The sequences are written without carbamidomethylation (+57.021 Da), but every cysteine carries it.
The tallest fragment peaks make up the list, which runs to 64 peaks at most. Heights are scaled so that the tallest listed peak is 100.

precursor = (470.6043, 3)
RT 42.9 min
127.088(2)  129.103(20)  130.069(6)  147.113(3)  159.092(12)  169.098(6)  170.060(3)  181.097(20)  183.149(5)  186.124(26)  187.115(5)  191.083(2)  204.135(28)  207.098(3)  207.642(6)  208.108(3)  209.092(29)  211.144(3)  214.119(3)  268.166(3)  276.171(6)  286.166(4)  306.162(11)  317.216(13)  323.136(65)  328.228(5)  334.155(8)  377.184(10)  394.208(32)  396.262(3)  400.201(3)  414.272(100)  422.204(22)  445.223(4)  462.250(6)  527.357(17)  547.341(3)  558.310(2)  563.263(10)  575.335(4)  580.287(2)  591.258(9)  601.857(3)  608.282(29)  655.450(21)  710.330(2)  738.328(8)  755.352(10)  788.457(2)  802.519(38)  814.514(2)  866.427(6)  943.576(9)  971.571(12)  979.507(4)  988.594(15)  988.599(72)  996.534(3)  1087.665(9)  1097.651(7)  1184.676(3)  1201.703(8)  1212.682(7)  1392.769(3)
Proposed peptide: (pyro)-QPNVWFKIPLGK 99%
Modified residues: cyclisation to pyroglutamate on the N-terminus
Formula: C70H104N16O15
Theoretical neutral mass: 1408.7867 Da
Mass error: +3.1 ppm
Backbone bonds with an ion: 10 of 11
Neutral mass: 1408.791 Da
Marked peaks: 129.103 y1-H2O, 147.113 y1, 159.092 W immonium, 181.097 a2, 183.149 int IP-CO, 186.124 y2-H2O, 191.083 b2-H2O, 204.135 y2, 207.642 y4++, 209.092 b2, 211.144 int IP, 214.119 int NV, 268.166 int PLG, 276.171 int FK, 306.162 int WF-CO, 317.216 y3, 323.136 b3, 328.228 y6++, 334.155 int WF, 394.208 a4, 396.262 y4-H2O, 400.201 int NVW, 414.272 y4, 422.204 b4, 462.250 int WFK, 527.357 y5, 575.335 int WFKI, 580.287 a5, 591.258 b5-NH3, 608.282 b5, 655.450 y6, 738.328 b6-NH3, 755.352 b6, 802.519 y7, 866.427 b7-NH3, 971.571 y8-NH3, 979.507 b8-NH3, 988.599 y8, 996.534 b8, 1087.665 y9, 1184.676 y10-NH3, 1201.703 y10

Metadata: Taxon: Cucumis melo var. momordica. The sample: material: phloem sap extracellular vesicles. The peptides result from digestion with trypsin. Mass spectrometer: TripleTOF 5600.